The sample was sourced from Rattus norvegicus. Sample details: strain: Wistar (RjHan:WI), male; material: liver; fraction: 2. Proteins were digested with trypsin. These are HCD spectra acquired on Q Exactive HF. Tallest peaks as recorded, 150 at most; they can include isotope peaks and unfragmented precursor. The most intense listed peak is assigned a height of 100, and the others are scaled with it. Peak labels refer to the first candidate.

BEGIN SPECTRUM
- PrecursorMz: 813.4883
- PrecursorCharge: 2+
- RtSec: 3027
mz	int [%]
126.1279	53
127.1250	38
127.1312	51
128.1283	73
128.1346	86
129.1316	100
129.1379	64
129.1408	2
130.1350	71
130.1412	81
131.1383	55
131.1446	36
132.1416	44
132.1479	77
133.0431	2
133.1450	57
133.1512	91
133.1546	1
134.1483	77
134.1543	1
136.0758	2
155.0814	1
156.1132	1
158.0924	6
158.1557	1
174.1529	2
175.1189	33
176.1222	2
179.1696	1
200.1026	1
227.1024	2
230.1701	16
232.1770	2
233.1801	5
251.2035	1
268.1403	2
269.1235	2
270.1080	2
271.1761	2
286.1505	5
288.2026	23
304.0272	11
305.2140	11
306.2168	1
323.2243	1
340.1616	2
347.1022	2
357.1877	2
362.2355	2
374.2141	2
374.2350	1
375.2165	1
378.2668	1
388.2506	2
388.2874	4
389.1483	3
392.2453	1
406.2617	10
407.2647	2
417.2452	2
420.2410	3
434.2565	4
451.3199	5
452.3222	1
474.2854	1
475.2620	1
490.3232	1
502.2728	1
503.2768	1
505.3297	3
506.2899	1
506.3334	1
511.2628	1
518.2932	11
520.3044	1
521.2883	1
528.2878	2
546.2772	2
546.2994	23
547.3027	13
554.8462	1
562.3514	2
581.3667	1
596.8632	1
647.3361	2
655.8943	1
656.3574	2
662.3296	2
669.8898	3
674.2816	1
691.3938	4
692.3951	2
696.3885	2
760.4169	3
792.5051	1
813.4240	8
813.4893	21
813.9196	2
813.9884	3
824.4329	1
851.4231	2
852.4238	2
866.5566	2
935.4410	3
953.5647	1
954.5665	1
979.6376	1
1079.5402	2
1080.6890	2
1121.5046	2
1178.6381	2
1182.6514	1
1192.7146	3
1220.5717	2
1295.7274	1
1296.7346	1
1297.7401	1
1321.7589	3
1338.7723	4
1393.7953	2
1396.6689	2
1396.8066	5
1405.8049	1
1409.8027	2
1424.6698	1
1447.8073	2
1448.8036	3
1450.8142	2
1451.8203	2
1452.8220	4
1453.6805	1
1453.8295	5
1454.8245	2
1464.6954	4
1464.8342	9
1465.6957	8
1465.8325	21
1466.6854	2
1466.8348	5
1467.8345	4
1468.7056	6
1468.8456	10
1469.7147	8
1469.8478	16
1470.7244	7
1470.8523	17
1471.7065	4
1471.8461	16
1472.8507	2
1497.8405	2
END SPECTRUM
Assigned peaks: y1 175.1189; y2 288.2026; y3 417.2452; y4 518.2932; y5 647.3361; y6 760.4169; y7 1192.7146; y7^2 596.8632; b1 434.2565; b2 866.5566; b3 979.6376; b4^2 554.8462; b6 1338.7723; b6^2 669.8898; y1-NH3 158.0924; y2-NH3 271.1761; b6-NH3 1321.7589; a1 406.2617; precursor^2 813.4893; tag ion 305.2140; tag reporter 126.1279; tag reporter 127.1250; tag reporter 127.1312; tag reporter 128.1283; tag reporter 128.1346; tag reporter 129.1316; tag reporter 129.1379; tag reporter 129.1408; tag reporter 130.1350; tag reporter 130.1412; tag reporter 131.1383; tag reporter 131.1446; tag reporter 132.1416; tag reporter 132.1479; tag reporter 133.1450; tag reporter 133.1512; tag reporter 133.1546; tag reporter 134.1483; tag reporter 134.1543; y1 M+1 176.1222; tag ion M+1 306.2168; a1 M+1 407.2647; precursor^2 M+1 813.9884
ID: [TMTpro]-EK[TMTpro]IETELR
Confidence: almost certain
Modified residues: a TMTpro tag on the N-terminus and a TMTpro tag on K2
Elemental formula: C59[13C]14H126N14[15N]4O22
Calculated mass: 1624.9645 Da
Share of listed intensity explained: 76%
Cleavages seen: 7 of 7
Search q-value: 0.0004
Protein match: 14-3-3 protein zeta/delta (Ywhaz, P63102)
Residues: 84-91
Organism: Rattus norvegicus
Residues whose order the peaks leave open: none
Likely interfering peptide: [TMTpro]-TVGEC[Carbamidomethyl]LDATAQR/2 at m/z 812.92, with y3 374.2141; y4 475.2620; b2 505.3297; y5 546.2994; b3 562.3514; b4 691.3938; b5 851.4231; b7 1079.5402